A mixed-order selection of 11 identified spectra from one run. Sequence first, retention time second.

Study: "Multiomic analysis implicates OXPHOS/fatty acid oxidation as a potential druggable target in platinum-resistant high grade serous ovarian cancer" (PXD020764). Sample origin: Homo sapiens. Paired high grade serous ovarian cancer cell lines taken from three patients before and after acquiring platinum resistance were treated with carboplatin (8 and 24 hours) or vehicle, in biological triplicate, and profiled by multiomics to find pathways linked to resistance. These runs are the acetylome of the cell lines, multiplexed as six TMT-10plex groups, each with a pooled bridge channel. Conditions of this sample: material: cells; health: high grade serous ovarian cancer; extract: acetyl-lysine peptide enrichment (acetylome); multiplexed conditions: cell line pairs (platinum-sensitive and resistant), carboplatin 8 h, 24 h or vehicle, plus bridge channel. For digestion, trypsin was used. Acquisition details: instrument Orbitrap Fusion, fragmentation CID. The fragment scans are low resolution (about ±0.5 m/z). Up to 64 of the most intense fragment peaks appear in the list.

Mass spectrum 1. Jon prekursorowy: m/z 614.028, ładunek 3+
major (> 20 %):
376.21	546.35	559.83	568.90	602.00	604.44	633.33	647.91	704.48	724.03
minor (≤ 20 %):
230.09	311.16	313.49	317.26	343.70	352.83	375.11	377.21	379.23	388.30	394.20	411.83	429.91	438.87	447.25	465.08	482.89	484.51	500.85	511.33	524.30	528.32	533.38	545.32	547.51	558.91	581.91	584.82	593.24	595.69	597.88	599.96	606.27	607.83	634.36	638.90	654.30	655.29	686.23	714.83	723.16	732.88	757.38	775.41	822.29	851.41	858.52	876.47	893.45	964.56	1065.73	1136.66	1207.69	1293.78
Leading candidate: (tmt)-QAGPAPAAATAASK(ac)K(tmt), near certain
Peak identities: {"317.26": "y3(2+)", "352.83": "y4(2+)", "376.21": "y1", "377.21": "y1 iso1", "411.83": "b7(2+)", "447.25": "b8(2+)", "482.89": "b9(2+)", "500.85": "y8-18(2+)", "524.30": "b10-18(2+)", "528.32": "y2-18", "533.38": "b10(2+)", "545.32": "y9(2+)", "546.35": "y2", "547.51": "y2 iso1", "559.83": "b11-18(2+)", "568.90": "b11(2+)", "584.82": "y10-18(2+)", "595.69": "b12-18(2+) or b12-17(2+)", "604.44": "b12(2+)", "633.33": "y3", "634.36": "y3 iso1", "638.90": "b13-18(2+)", "647.91": "b13(2+)", "654.30": "b5", "655.29": "b5 iso1", "704.48": "y4", "724.03": "b14-18(2+)", "757.38": "y5-18", "775.41": "y5", "822.29": "b7", "876.47": "y6", "893.45": "b8", "964.56": "b9", "1136.66": "b11", "1207.69": "b12"}
Elution time: 29.1 minutes

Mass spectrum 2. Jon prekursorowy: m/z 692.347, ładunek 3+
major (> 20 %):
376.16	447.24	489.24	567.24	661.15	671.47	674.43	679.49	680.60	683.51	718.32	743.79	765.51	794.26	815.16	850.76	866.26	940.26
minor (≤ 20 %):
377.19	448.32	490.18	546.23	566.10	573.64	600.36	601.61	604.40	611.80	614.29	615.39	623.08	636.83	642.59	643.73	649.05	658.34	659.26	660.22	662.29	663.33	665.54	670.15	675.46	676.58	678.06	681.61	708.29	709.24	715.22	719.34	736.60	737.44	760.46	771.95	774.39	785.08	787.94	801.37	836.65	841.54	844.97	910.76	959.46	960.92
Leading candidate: (ac)-ALC(cam)NGDSK(ac)LENAGGDLK(tmt), near certain
Peak identities: {"376.16": "y1", "377.19": "y1 iso1", "489.24": "y2", "490.18": "y2 iso1", "604.40": "y3", "658.34": "y10(2+)", "661.15": "y4", "662.29": "y4 iso1", "679.49": "b12(2+)", "718.32": "y5", "719.34": "y5 iso1", "736.60": "b14(2+)", "787.94": "y13(2+)", "844.97": "y14(2+)", "850.76": "b16(2+)"}
Elution time: 70.9 minutes

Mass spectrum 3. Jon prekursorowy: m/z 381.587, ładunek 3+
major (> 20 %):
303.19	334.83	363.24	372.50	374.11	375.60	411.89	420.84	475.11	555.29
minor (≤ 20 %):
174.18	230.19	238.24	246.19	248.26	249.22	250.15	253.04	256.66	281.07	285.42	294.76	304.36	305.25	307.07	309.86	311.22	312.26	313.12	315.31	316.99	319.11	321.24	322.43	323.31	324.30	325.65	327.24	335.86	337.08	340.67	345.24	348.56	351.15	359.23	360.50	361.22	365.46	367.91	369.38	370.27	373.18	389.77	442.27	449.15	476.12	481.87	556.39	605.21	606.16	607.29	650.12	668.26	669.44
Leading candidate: (tmt)-LVIITAGAR, near certain
Peak identities: {"238.24": "y5(2+)", "294.76": "y6(2+)", "303.19": "y3", "325.65": "b4-18(2+)", "334.83": "b4(2+)", "351.15": "y7(2+)", "374.11": "y4", "375.60": "parent-18(3+)", "411.89": "b6-18(2+)", "420.84": "b6(2+)", "442.27": "b2", "475.11": "y5", "476.12": "y5 iso1", "555.29": "b3", "556.39": "b3 iso1", "668.26": "b4", "669.44": "b4 iso1"}
Elution time: 63.9 minutes

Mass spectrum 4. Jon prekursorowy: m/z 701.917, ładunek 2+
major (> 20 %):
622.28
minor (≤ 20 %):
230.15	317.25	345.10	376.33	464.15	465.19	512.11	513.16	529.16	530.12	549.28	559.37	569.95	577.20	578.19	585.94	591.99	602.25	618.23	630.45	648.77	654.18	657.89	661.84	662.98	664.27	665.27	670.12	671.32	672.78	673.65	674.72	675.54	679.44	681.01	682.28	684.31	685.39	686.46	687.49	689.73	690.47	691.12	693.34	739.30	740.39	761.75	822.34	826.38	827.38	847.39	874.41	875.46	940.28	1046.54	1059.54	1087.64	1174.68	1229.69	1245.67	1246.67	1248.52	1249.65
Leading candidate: (tmt)-SFISPIPSK(ac)R, near certain
Peak identities: {"317.25": "b1", "345.10": "y2", "464.15": "b2", "512.11": "y4-17", "529.16": "y4", "530.12": "y4 iso1", "549.28": "a3", "559.37": "b3-18", "577.20": "b3", "664.27": "b4", "739.30": "y6", "826.38": "y7", "874.41": "b6"}
Elution time: 63.3 minutes

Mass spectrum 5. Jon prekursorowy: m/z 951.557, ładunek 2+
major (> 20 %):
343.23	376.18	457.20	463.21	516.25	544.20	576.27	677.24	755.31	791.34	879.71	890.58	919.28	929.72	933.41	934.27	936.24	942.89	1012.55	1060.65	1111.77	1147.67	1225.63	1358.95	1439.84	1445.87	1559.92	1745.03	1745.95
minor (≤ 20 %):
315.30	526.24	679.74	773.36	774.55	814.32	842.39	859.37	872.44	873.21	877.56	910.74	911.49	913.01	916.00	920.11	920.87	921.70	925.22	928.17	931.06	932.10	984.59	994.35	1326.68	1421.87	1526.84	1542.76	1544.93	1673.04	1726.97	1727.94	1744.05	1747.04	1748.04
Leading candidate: (tmt)-INSPNSK(ac)VNTLSK(tmt), near certain
Peak identities: {"315.30": "a1", "343.23": "b1", "376.18": "y1", "457.20": "b2", "463.21": "y2", "516.25": "a3", "526.24": "b3-18", "544.20": "b3", "576.27": "y3", "677.24": "y4", "679.74": "y10(2+)", "755.31": "b5", "773.36": "y5-18", "774.55": "y5-17", "791.34": "y5", "814.32": "a6", "842.39": "b6", "872.44": "y6-18", "890.58": "y6", "942.89": "parent-18(2+)", "984.59": "a7", "994.35": "b7-18", "1012.55": "b7", "1060.65": "y7", "1111.77": "b8", "1147.67": "y8", "1225.63": "b9", "1326.68": "b10", "1358.95": "y10", "1421.87": "b11-18", "1439.84": "b11", "1445.87": "y11", "1526.84": "b12", "1542.76": "y12-17", "1559.92": "y12"}
Elution time: 52.9 minutes

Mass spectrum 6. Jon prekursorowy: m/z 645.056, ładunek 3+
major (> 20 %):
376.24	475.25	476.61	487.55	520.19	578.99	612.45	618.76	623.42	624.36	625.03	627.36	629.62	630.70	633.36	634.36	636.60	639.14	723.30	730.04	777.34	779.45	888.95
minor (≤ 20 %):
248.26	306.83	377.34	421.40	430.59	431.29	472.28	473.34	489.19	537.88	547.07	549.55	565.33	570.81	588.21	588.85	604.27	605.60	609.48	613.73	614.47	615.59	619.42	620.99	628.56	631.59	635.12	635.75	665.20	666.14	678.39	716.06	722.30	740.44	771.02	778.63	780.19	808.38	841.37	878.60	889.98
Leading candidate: (tmt)-YTALVTLTTQHVK(tmt), near certain
Peak identities: {"376.24": "y1", "377.34": "y1 iso1", "475.25": "y2", "565.33": "b3", "578.99": "y8(2+)", "612.45": "y3", "639.14": "parent-18(3+)", "678.39": "b4", "730.04": "b11(2+)", "740.44": "y4", "777.34": "b5", "779.45": "b12(2+)", "841.37": "y5", "878.60": "b6"}
Elution time: 83.2 minutes

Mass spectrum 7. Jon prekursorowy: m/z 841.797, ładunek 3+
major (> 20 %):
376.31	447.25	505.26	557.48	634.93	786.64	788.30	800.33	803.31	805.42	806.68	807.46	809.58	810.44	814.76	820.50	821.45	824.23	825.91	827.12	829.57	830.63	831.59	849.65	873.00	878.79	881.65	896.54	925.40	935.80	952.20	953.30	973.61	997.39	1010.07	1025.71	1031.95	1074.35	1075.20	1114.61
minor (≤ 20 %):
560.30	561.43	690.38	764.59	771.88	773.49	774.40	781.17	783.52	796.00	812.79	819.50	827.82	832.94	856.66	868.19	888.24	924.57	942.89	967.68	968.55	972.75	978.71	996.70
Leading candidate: (tmt)-ITLPVDFVTADK(ac)FDENAK(tmt), near certain
Peak identities: {"376.31": "y1", "447.25": "y2", "557.48": "b3", "561.43": "y3", "690.38": "y4", "786.64": "b12(2+)", "805.42": "y5", "935.80": "y14(2+)", "1074.35": "b17(2+)", "1114.61": "b8"}
Elution time: 149.2 minutes

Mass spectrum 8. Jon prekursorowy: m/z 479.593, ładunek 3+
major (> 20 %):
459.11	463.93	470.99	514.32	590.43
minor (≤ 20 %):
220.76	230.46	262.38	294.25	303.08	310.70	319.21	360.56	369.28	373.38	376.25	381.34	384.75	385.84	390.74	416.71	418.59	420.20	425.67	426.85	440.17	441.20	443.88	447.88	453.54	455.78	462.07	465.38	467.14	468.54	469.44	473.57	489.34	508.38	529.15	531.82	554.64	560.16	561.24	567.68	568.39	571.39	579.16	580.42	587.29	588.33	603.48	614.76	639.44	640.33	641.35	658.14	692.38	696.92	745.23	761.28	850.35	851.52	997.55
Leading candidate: (tmt)-WYLSAFHAGR, near certain
Peak identities: {"294.25": "y5(2+)", "303.08": "y3", "425.67": "b5(2+)", "440.17": "y4", "441.20": "y4 iso1", "473.57": "parent-18(3+)", "561.24": "b2-18", "567.68": "b7(2+)", "579.16": "b2", "587.29": "y5", "588.33": "y5 iso1", "692.38": "b3", "745.23": "y7", "850.35": "b5", "851.52": "b5 iso1", "997.55": "b6"}
Elution time: 76.3 minutes

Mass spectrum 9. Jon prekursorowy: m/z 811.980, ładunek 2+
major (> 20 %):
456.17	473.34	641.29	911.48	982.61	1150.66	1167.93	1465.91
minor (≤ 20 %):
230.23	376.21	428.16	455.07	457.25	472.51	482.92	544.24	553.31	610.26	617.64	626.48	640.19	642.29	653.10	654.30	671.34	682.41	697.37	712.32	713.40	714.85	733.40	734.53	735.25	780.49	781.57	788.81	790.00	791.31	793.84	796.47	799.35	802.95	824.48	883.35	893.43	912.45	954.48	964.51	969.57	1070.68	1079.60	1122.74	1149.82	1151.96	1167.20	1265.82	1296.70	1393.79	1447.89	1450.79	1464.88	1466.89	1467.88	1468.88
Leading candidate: (tmt)-PEPTK(ac)SAPAPK(tmt), near certain
Peak identities: {"376.21": "y1", "428.16": "a2", "456.17": "b2", "457.25": "b2 iso1", "473.34": "y2", "544.24": "y3", "553.31": "b3", "626.48": "a4", "641.29": "y4", "642.29": "y4 iso1", "654.30": "b4", "712.32": "y5", "713.40": "y5 iso1", "796.47": "a5", "799.35": "y6", "802.95": "parent-18(2+)", "824.48": "b5", "893.43": "b6-18", "911.48": "b6", "912.45": "b6 iso1", "954.48": "a7", "964.51": "b7-18", "969.57": "y7", "982.61": "b7", "1070.68": "y8", "1079.60": "b8", "1122.74": "a9", "1150.66": "b9", "1167.93": "y9"}
Elution time: 29.0 minutes

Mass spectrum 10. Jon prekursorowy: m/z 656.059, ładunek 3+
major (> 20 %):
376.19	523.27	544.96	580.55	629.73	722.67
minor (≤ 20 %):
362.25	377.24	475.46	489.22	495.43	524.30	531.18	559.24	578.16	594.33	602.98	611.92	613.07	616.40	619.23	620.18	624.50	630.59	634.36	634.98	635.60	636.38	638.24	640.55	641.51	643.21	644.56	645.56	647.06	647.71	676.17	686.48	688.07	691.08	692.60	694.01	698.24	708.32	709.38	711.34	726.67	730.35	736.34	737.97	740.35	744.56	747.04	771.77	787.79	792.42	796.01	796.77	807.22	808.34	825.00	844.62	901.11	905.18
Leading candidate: (tmt)-M(ox)FGIPVVVAVNAFK(tmt), near certain
Peak identities: {"376.19": "y1", "489.22": "y7(2+)", "523.27": "y2", "524.30": "y2 iso1", "544.96": "b8(2+)", "580.55": "b9(2+)", "594.33": "y3", "629.73": "b10(2+)", "708.32": "y4", "709.38": "y4 iso1", "722.67": "b12(2+)", "796.01": "b13(2+)"}
Elution time: 165.6 minutes

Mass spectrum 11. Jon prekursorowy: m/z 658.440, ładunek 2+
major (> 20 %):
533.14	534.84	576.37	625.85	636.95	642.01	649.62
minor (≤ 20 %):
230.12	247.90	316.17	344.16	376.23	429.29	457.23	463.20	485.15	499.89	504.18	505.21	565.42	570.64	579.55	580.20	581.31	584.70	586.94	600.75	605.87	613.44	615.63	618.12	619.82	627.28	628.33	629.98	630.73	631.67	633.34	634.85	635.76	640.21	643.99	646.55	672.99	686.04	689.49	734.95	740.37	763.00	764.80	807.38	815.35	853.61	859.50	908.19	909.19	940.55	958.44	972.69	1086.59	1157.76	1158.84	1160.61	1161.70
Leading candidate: (tmt)-NIK(ac)IISK(tmt), near certain
Peak identities: {"316.17": "a1", "344.16": "b1", "376.23": "y1", "429.29": "a2", "457.23": "b2", "463.20": "y2", "576.37": "y3", "627.28": "b3", "628.33": "b3 iso1", "649.62": "parent-18(2+)", "689.49": "y4", "740.37": "b4", "853.61": "b5", "859.50": "y5", "940.55": "b6", "972.69": "y6"}
Elution time: 58.3 minutes